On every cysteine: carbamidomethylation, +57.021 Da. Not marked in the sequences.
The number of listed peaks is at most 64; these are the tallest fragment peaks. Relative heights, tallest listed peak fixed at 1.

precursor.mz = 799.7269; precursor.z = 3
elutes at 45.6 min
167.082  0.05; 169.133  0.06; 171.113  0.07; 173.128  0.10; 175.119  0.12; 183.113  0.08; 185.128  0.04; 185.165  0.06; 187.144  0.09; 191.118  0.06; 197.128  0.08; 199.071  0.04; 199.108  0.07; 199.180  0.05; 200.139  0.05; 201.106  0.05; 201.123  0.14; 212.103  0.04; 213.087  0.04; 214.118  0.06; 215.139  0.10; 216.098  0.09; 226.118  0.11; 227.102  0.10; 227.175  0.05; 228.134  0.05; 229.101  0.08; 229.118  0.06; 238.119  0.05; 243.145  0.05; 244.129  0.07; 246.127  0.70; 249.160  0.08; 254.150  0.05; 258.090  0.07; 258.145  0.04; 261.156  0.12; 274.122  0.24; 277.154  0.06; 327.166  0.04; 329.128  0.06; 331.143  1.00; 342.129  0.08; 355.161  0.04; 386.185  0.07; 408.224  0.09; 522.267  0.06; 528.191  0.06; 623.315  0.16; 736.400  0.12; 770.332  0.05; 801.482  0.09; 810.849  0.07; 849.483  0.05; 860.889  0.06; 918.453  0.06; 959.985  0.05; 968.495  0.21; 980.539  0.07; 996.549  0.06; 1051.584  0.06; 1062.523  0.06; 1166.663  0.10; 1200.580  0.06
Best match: CLGMPEDGENKGLFIITNFNK (0.99)
PTMs: only the fixed ones
Formula: C105H165N27O33S2
Intensity explained: 65%
Bond coverage: 11 of 20
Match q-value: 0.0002
From protein: Stage 0 sporulation protein A homolog (cheV, C7G6V9)
Taxon: Roseburia intestinalis
Neutral mass: 2396.159 Da
Stretches of unproven order: C1-L2, P5-K11, G12-L13, N20-K21
What each peak is:
167.082  0.05 <?>; 169.133  0.06 <?>; 171.113  0.07 <LG internal>; 173.128  0.10 <?>; 175.119  0.12 <?>; 183.113  0.08 <?>; 185.128  0.04 <?>; 185.165  0.06 <?>; 187.144  0.09 <IT-28 internal>; 191.118  0.06 <?>; 197.128  0.08 <IT-18 internal>; 199.071  0.04 <?>; 199.108  0.07 <PE-28 internal>; 199.180  0.05 <II-28 internal>; 200.139  0.05 <?>; 201.106  0.05 <MP-28 internal>; 201.123  0.14 <?>; 212.103  0.04 <?>; 213.087  0.04 <?>; 214.118  0.06 <?>; 215.139  0.10 <IT internal>; 216.098  0.09 <TN internal>; 226.118  0.11 <?>; 227.102  0.10 <PE internal>; 227.175  0.05 <II internal>; 228.134  0.05 <?>; 229.101  0.08 <MP internal>; 229.118  0.06 <?>; 238.119  0.05 <?>; 243.145  0.05 <y2-18>; 244.129  0.07 <y2-17>; 246.127  0.70 <a2>; 249.160  0.08 <?>; 254.150  0.05 <?>; 258.090  0.07 <?>; 258.145  0.04 <?>; 261.156  0.12 <y2>; 274.122  0.24 <b2>; 277.154  0.06 <?>; 327.166  0.04 <?>; 329.128  0.06 <?>; 331.143  1.00 <b3>; 342.129  0.08 <PED internal>; 355.161  0.04 <?>; 386.185  0.07 <?>; 408.224  0.09 <y3>; 522.267  0.06 <y4>; 528.191  0.06 <PEDGE internal>; 623.315  0.16 <y5>; 736.400  0.12 <y6>; 770.332  0.05 <?>; 801.482  0.09 <?>; 810.849  0.07 <?>; 849.483  0.05 <y7>; 860.889  0.06 <?>; 918.453  0.06 <?>; 959.985  0.05 <y17-17(2+)>; 968.495  0.21 <y17(2+)>; 980.539  0.07 <?>; 996.549  0.06 <y8>; 1051.584  0.06 <?>; 1062.523  0.06 <y19(2+)>; 1166.663  0.10 <y10>; 1200.580  0.06 <?>

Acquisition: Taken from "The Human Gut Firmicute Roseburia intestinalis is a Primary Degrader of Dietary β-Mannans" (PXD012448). Organism(s): Roseburia intestinalis L1-82. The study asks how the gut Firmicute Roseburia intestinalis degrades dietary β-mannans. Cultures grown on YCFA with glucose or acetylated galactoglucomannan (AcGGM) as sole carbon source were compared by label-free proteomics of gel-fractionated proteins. Sample details: strain: L1-82; genome: PRJNA30005; medium: YCFA with 0.5% glucose; time: mid-exponential phase. Protease for the digest: trypsin. Fragmentation by HCD; spectra measured on Q Exactive.